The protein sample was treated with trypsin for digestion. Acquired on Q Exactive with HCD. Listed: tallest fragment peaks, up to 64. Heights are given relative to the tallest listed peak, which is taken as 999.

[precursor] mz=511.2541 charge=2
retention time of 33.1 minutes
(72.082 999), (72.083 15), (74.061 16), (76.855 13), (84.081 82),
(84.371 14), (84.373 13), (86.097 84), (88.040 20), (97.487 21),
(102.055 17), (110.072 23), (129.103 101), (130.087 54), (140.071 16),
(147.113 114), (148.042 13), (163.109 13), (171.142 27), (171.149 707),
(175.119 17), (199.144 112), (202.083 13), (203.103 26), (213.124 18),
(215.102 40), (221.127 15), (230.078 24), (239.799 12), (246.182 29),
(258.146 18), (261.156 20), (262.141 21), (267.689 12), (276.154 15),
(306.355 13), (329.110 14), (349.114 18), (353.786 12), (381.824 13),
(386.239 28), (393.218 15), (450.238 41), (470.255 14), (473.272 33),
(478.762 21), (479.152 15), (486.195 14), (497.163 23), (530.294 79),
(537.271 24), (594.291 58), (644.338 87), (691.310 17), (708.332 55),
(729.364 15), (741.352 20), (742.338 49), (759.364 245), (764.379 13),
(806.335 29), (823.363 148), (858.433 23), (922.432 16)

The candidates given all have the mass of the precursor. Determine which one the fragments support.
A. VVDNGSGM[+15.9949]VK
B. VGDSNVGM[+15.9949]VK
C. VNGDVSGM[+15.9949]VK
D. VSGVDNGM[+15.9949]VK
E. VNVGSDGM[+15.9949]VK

A, peptide VVDNGSGM[+15.9949]VK.

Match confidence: 99%
What each peak is:
72.082: Imm-V
84.081: Imm-K-NH3
88.040: Imm-D
129.103: y1-H2O
130.087: y1-NH3
147.113: y1
171.149: a2
199.144: b2
202.083: int(GSG)
215.102: int(VD)
230.078: int(DN)
246.182: y2
386.239: y4-CH4SO
393.218: y3
450.238: y4
473.272: y5-CH4SO
530.294: y6-CH4SO
537.271: y5
594.291: y6
644.338: y7-CH4SO
691.310: y7-NH3
708.332: y7
759.364: y8-CH4SO
806.335: y8-NH3
823.363: y8
858.433: y9-CH4SO
922.432: y9